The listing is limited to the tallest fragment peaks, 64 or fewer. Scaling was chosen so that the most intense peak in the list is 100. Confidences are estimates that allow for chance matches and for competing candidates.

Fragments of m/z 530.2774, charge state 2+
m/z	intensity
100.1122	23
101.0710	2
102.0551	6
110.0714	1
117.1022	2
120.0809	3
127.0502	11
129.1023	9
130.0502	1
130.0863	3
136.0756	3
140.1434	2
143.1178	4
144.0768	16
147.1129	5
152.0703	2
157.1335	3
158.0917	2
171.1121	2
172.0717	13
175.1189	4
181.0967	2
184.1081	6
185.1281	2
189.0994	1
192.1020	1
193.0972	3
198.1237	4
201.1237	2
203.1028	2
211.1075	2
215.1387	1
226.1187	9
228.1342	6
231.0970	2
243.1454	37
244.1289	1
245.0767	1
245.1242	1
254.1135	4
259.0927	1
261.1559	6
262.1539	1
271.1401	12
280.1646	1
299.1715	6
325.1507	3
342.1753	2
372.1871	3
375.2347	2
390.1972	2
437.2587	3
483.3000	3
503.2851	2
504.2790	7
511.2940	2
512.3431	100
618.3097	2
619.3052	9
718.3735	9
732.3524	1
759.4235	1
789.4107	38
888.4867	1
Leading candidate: (cam)-NVAVDELSR
Conf.: 85%
Lower-ranked matches: none close
Elemental formula: C43H74N14O17; Calculated mass: 1058.5356 Da; Precursor error: +4.3 ppm; Share of listed intensity explained: 40%; Measured neutral mass: 1058.540 Da
Peaks accounted for:
175.1189  y1
262.1539  y2
375.2347  y3
504.2790  y4
619.3052  y5
718.3735  y6
789.4107  y7
888.4867  y8
172.0717  b1
271.1401  b2
342.1753  b3
158.0917  y1-NH3
245.1242  y2-NH3
244.1289  y4-NH3^2
254.1135  b2-NH3
325.1507  b3-NH3
144.0768  a1
243.1454  a2
102.0551  imm(E)

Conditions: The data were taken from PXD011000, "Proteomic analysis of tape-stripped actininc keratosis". In terms of species, the sample is from Homo sapiens. The digestion used trypsin. MS instrument: Q Exactive | fragmentation: HCD.